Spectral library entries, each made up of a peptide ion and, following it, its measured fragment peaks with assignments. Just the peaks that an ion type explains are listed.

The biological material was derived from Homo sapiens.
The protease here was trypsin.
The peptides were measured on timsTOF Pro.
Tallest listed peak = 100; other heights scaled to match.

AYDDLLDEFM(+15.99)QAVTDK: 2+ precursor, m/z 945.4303
207.12 5 a2
262.14 8 y2
316.15 3 int. VTD
344.15 15 int. DDL
350.14 21 b3
363.19 96 y3
394.13 10 int. YDD
447.16 8 b4-H2O
457.23 11 int. DDLL
462.26 65 y4
465.16 58 b4
507.21 7 int. YDDL
533.29 42 y5
539.18 6 int. DEFM(+15.99)
550.25 64 a5
560.24 14 b5-H2O
578.25 100 b5
644.33 6 y6-NH3
661.35 41 y6
663.34 21 a6
673.32 8 b6-H2O
691.33 80 b6
770.87 6 y13 2+
788.35 4 b7-H2O
806.35 35 b7
808.38 48 y7
828.38 4 y14 2+
891.45 9 y8-CH4SO
913.42 13 p-CH4SO 2+
917.39 8 b8-H2O
935.40 16 b8
936.41 27 p-H2O 2+
936.93 9 p-NH3 2+
955.45 57 y8
1064.46 3 b9-H2O
1067.48 4 y9-NH3
1082.46 9 b9
1084.50 42 y9
1135.53 8 y10-CH4SO
1181.51 7 y10-H2O
1199.52 94 y10
1248.61 5 y11-CH4SO
1249.62 5 y11-CH4SO 13C
1294.59 7 y11-H2O
1312.61 70 y11
1357.55 3 b11
1410.59 4 b12-H2O
1425.69 3 y12
1426.69 6 y12 13C
1428.60 6 b12
1527.66 9 b13
1528.67 14 b13 13C
1655.76 3 y14
Confidence: secure

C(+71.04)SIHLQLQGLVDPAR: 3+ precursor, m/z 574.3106
256.62 24 b4 2+
343.21 62 y3
440.22 23 y4-H2O
458.23 77 y4
557.30 33 y5
670.38 34 y6
727.40 100 y7
753.37 38 b6
838.45 17 y8-NH3
855.46 80 y8
866.44 19 b7
Confidence: secure